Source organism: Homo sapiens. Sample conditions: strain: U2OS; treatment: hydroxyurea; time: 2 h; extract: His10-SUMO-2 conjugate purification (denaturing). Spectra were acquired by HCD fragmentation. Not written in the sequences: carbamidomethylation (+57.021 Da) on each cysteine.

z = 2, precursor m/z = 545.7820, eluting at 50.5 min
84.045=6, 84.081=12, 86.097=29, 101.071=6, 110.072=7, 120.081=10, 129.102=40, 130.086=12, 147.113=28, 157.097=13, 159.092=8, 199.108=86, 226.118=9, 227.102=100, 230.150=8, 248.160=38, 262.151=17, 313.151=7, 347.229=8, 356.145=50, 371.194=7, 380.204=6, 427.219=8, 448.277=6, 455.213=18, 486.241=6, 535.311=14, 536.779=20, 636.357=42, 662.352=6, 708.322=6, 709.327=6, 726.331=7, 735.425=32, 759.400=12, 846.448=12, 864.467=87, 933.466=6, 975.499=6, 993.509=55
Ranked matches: {"PEEVTSTVTK": "probable, 90%"}
Modifications: none; Molecular formula: C46H79N11O19; Mass error: -5.4 ppm; Backbone bonds with an ion: 9 of 9; Protein match: Centromere protein C (CENPC, Q03188); Taxon: Homo sapiens; Neutral mass: 1089.549 Da; Order not fixed by the main ion series: none
Matched peaks: 84.045: imm(E-H2O); 84.081: imm(K-NH3); 129.102: y1-H2O; 130.086: y1-NH3; 147.113: y1; 199.108: a2; 227.102: b2; 230.150: y2-H2O; 248.160: y2; 347.229: y3; 356.145: b3; 427.219: a4; 448.277: y4; 455.213: b4; 535.311: y5; 536.779: parent-H2O²⁺; 636.357: y6; 726.331: b7-H2O; 735.425: y7; 864.467: y8; 975.499: y9-H2O; 993.509: y9